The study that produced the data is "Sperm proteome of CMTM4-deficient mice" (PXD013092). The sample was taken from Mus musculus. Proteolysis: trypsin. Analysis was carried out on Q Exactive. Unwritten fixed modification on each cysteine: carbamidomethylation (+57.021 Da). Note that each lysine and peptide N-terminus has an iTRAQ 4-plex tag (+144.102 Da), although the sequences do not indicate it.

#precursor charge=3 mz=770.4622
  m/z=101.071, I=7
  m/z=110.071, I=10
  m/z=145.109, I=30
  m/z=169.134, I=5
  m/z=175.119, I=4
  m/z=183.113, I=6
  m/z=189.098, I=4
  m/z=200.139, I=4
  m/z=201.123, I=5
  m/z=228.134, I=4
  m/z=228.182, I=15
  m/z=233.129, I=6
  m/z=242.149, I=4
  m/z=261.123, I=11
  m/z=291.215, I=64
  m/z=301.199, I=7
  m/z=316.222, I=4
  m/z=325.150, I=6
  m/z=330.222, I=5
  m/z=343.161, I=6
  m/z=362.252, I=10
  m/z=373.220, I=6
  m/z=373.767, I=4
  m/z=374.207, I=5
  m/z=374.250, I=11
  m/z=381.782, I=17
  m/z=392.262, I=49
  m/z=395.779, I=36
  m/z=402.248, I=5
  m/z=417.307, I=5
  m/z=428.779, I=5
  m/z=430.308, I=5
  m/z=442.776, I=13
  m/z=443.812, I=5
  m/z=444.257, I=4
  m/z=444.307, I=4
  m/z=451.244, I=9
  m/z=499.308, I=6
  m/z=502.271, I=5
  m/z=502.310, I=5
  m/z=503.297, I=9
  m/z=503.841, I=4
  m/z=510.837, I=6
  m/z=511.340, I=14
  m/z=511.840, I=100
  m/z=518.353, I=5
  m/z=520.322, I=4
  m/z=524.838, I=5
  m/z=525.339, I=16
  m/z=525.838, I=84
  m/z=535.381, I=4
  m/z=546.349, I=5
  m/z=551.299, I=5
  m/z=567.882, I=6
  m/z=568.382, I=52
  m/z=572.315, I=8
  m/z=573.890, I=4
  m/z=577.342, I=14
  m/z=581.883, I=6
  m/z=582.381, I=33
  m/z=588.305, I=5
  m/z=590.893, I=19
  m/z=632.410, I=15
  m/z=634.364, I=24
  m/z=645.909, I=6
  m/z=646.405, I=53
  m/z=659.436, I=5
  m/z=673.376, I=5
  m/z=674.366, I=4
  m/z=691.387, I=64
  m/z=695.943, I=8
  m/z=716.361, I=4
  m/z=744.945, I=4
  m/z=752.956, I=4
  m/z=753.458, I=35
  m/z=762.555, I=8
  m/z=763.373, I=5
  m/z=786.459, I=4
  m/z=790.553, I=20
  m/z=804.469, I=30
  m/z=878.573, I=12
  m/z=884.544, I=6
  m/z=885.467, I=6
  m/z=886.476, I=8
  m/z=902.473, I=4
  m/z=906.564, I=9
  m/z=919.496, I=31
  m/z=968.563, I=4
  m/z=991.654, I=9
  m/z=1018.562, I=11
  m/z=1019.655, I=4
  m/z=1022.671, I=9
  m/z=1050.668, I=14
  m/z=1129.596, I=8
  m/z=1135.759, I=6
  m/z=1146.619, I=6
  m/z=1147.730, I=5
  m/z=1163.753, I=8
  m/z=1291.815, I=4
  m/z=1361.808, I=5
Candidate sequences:
1. KTKPYIQVDIGGGQTK, secure, 99%
PTMs: only the fixed ones | Calculated monoisotopic mass: 2308.3602 Da | Bond coverage: 15 of 15 | Taxon: Mus musculus | Observed mass: 2308.365 Da
Identified fragments:
m/z 525.838: b5++
m/z 691.387: y6+
m/z 291.215: y1+
m/z 646.405: b7++
m/z 392.262: y2+
m/z 395.779: b3++
m/z 753.458: b9++
m/z 582.381: b6++
m/z 919.496: y8+
m/z 145.109: whole tag
m/z 804.469: y7+
m/z 634.364: y5+
m/z 790.553: b3+
m/z 577.342: y4+
m/z 1050.668: b5+
m/z 1018.562: y9+
m/z 261.123: PY internal
m/z 374.250: y2-H2O+
m/z 503.297: y3-NH3+
m/z 1022.671: a5+
m/z 451.244: y8-H2O++
m/z 1163.753: b6+
m/z 695.943: b8++
m/z 1129.596: y10-NH3+
m/z 762.555: a3+
m/z 101.071: immonium Q
m/z 233.129: PY-CO internal
m/z 1146.619: y10+
m/z 343.161: QVD internal
m/z 1135.759: a6+
m/z 673.376: y6-H2O+
m/z 518.353: b2+
m/z 417.307: b1+
m/z 502.310: y3-H2O+
m/z 374.207: PYI internal
m/z 674.366: y6-NH3+
m/z 520.322: y3+
m/z 716.361: PYIQVD internal
m/z 444.307: b4++
m/z 242.149: IQ internal
m/z 228.134: QV internal
m/z 744.945: b9-NH3++
m/z 902.473: y8-NH3+
m/z 200.139: QV-CO internal
m/z 1291.815: b7+
m/z 786.459: y7-H2O+